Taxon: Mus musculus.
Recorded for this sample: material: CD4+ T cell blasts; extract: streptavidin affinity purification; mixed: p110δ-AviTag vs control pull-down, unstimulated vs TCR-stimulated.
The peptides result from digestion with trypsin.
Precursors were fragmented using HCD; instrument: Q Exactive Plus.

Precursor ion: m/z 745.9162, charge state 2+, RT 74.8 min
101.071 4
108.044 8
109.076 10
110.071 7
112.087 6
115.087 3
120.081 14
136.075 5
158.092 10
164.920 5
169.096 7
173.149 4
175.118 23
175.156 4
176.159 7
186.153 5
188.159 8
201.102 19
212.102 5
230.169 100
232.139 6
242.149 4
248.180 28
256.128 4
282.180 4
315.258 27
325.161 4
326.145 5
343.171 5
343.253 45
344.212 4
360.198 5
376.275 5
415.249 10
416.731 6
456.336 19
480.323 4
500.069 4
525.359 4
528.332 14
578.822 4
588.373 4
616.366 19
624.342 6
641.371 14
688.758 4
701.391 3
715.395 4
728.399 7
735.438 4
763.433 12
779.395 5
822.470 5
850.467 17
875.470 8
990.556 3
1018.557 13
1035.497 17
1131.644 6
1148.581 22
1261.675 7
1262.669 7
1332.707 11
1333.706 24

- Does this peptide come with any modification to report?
  Yes, list a TMT 6/10/11-plex tag on the N-terminus and carbamidomethylation on C3.

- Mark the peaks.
  175.12  y1
232.14  y2
360.20  y3
641.37  y6
728.40  y7
875.47  y8
1035.50  y9
1148.58  y10
343.25  b1
456.34  b2
616.37  b3
763.43  b4
850.47  b5
1018.56  b7
1131.64  b8
158.09  y1-NH3
343.17  y3-NH3
624.34  y6-NH3
315.26  a1
588.37  a3
735.44  a4
822.47  a5
990.56  a7
169.10  internal PA
242.15  internal LQ
256.13  internal SPA
282.18  internal PAL
101.07  imm Q
112.09  imm R-NH3
120.08  imm F
230.17  cleaved tag

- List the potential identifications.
  [+229.1629]-LLC[+57.0215]FSPALQGR - high

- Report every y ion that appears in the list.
  y1, y2, y3, y6, y7, y8, y9 and y10.

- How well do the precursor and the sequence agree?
  A theoretical m/z of 745.9212 puts the error at -6.7 ppm.

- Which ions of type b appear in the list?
  b1, b2, b3, b4, b5, b7 and b8.

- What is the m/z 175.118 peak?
  m/z 175.118 = y1; the last residue (R), charge 1+.